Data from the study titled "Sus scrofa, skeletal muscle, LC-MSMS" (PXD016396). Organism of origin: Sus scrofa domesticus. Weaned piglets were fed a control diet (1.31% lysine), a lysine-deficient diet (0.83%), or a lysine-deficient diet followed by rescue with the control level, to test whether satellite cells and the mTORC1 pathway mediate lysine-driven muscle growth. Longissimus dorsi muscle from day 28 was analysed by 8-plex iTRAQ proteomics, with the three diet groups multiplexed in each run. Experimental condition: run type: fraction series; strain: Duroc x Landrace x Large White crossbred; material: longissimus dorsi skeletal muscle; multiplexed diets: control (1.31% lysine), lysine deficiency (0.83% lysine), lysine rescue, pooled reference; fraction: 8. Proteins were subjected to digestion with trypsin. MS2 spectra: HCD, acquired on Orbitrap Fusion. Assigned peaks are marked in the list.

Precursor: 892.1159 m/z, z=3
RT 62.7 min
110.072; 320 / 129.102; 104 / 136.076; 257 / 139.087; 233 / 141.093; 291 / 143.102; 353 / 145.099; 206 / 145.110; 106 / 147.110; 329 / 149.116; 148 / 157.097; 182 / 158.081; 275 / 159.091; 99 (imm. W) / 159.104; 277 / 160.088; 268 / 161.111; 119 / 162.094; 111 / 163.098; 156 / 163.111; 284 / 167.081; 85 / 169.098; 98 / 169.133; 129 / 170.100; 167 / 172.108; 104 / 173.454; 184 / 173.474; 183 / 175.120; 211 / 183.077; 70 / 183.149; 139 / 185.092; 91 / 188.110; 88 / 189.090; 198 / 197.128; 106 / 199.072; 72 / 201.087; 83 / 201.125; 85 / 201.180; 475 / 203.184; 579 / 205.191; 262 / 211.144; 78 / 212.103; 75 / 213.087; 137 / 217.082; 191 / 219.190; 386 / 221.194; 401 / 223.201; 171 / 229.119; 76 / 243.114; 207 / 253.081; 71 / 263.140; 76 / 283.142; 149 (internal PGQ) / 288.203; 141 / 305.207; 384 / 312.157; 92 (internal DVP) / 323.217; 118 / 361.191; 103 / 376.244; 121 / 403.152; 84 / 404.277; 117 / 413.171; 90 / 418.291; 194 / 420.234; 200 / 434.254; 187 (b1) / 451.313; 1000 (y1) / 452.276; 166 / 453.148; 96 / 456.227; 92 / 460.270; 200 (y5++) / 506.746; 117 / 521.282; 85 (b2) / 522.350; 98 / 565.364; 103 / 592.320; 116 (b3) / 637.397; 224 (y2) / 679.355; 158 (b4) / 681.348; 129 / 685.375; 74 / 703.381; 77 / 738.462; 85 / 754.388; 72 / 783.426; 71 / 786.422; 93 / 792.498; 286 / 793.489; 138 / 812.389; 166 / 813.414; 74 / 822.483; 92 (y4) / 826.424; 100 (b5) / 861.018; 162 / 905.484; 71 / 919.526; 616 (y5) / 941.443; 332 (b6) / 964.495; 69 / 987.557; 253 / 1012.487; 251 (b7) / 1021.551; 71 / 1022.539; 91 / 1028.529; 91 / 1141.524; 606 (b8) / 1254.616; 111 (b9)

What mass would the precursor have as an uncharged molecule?
Mass (neutral) 2673.326 Da, computed as (m/z − 1.00728) × 3.

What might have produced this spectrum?
[+304.2054]-ESASFDAEISEADVPGQWK[+304.2054], confident

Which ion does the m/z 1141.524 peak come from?
m/z 1141.524 is due to b8, that is, the first 8 residues (ESASFDAE), charge 1+.

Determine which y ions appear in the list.
y1, y2, y4 and y5.

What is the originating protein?
Titin (A0A480SN35), residues 6187 to 6205 (not unique: other genes encoding it, 18).

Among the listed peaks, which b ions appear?
b1, b2, b3, b4, b5, b6, b7, b8 and b9.